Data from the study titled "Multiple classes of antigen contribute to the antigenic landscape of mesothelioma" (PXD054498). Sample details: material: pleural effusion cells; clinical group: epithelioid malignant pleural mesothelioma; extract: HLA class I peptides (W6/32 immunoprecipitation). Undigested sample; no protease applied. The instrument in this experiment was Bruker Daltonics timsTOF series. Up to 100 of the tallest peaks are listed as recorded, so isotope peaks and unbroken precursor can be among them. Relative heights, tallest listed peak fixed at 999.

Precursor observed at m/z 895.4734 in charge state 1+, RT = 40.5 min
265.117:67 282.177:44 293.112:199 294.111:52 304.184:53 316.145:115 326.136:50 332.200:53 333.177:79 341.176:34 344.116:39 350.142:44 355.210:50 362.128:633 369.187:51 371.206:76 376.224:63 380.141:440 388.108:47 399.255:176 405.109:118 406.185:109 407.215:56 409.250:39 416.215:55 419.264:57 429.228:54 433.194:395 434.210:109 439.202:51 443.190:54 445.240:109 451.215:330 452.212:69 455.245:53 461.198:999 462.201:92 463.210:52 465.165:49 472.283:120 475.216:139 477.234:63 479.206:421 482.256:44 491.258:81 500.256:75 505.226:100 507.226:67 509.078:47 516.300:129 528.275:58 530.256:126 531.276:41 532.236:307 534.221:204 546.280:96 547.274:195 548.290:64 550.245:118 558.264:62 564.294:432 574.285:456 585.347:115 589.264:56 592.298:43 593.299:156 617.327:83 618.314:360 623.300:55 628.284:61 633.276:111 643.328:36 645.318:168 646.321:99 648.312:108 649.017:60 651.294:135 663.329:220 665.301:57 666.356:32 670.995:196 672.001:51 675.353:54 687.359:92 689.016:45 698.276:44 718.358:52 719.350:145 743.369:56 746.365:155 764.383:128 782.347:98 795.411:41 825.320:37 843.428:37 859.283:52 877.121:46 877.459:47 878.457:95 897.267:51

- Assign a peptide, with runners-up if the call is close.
  1) YESVIATL (confidence 0.99)

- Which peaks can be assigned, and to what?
  265.117 (a(2)), 293.112 (b(2)), 294.111 (b(2) iso1), 304.184 (y(3)), 316.145 (ESV internal), 380.141 (b(3)), 399.255 (y(4)-H2O), 429.228 (ESVI internal), 451.215 (a(4)), 452.212 (a(4) iso1), 461.198 (b(4)-H2O), 462.201 (b(4)-H2O iso1), 463.210 (b(4)-H2O iso2), 479.206 (b(4)), 564.294 (a(5)), 574.285 (b(5)-H2O), 585.347 (y(6)-H2O), 592.298 (b(5)), 645.318 (b(6)-H2O), 646.321 (b(6)-H2O iso1), 663.329 (b(6)), 746.365 (b(7)-H2O), 764.383 (b(7)), 877.459 (parent-H2O), 878.457 (parent-NH3)

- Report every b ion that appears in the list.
  b2, b3, b4, b5, b6 and b7.

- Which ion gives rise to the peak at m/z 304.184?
  m/z 304.184 is due to y(3), that is, the last 3 residues (ATL), charge 1+.